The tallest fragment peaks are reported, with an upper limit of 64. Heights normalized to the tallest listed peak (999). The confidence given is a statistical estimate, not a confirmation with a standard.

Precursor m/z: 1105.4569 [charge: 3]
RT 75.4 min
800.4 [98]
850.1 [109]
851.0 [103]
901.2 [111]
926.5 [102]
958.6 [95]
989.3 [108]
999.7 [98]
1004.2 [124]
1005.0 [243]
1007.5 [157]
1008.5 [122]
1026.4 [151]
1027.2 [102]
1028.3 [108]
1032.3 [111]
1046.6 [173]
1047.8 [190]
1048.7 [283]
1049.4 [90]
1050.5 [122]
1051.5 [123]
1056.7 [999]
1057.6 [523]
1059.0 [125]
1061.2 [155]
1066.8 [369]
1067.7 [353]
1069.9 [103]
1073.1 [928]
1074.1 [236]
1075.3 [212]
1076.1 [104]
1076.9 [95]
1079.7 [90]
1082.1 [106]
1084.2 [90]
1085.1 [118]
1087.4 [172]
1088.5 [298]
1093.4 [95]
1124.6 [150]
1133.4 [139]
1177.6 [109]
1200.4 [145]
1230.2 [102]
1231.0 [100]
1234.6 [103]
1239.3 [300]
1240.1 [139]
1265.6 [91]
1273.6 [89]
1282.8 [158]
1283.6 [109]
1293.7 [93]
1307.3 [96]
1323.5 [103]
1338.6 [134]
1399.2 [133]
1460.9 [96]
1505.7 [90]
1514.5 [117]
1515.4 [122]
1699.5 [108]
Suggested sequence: GYSSLDQSPDEKPLVALDTDS[Phospho]DDDFDM[Oxidation]SR (55%) or GYSSLDQSPDEKPLVALDTDSDDDFDM[Oxidation]S[Phospho]R (25%) or GYSSLDQSPDEKPLVALDT[Phospho]DSDDDFDM[Oxidation]SR (5%)
The fragments leave the site open.
Organism: Mus musculus; Neutral mass: 3313.349 Da
Ion assignments (first sequence):
1073.1	parent-H3PO4³⁺
1066.8	b20²⁺
1239.3	y21²⁺
1282.8	y22²⁺
1200.4	y10-H3PO4
1399.2	y11
1515.4	y12+i
1050.5	b10
1514.5	y12
1032.3	b10-H2O or y27³⁺
901.2	b17²⁺ or y7
1460.9	y25²⁺
958.6	b18²⁺
1084.2	y19-H3PO4²⁺
1273.6	b24-H3PO4²⁺ or y22-H2O²⁺

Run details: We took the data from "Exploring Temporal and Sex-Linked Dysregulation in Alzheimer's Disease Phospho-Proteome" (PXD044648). In terms of species, the sample is from Mus musculus. Conditions of this sample: material: hippocampus; time: 9 months of age; extract: TiO2-enriched phosphopeptides. Proteolytic enzyme: trypsin. Fragmentation: CID; instrument: LTQ Orbitrap Elite. Fragment masses are of low resolution, good to about 0.5 m/z.